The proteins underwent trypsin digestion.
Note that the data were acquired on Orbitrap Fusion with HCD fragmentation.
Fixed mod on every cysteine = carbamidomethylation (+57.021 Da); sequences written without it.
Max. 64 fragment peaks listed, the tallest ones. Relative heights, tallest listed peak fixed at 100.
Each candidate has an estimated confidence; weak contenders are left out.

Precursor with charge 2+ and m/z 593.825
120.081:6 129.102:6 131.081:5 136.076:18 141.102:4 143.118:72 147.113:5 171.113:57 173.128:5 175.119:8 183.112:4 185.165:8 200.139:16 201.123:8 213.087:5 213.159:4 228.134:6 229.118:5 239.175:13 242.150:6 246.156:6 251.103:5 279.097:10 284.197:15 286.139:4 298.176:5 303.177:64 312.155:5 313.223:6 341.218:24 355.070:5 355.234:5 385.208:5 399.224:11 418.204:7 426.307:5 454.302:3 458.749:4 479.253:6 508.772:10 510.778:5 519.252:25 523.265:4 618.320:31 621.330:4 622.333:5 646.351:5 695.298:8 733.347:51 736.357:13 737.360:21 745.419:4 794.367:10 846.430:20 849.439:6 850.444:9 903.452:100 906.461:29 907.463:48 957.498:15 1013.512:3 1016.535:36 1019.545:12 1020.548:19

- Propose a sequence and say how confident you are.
  AVIGLDVTDQR
Chance of being right: 99%
Alternatives: n/a

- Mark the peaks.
  143.118	a2+
171.113	b2+
173.128	VT-CO internal
175.119	y1+
183.112	VT-H2O internal
185.165	VI-CO internal
201.123	VT internal
213.159	VI internal
229.118	LD internal
284.197	b3+
286.139	GLD internal
303.177	y2+
313.223	a4+
341.218	b4+
385.208	GLDV internal
399.224	IGLD internal
418.204	y3+
426.307	a5+
454.302	b5+
508.772	y9++
519.252	y4+
618.320	y5+
733.347	y6+
846.430	y7+
903.452	y8+
1016.535	y9+

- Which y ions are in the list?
  y1, y2, y3, y4, y5, y6, y7, y8 and y9.

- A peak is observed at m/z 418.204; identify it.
  m/z 418.204 is due to y3+, that is, the last 3 residues (DQR), charge 1+.

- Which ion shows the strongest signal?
  Peak at m/z 903.452, assigned y8+: the last 8 residues (GLDVTDQR), charge 1+.

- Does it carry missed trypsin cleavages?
  None.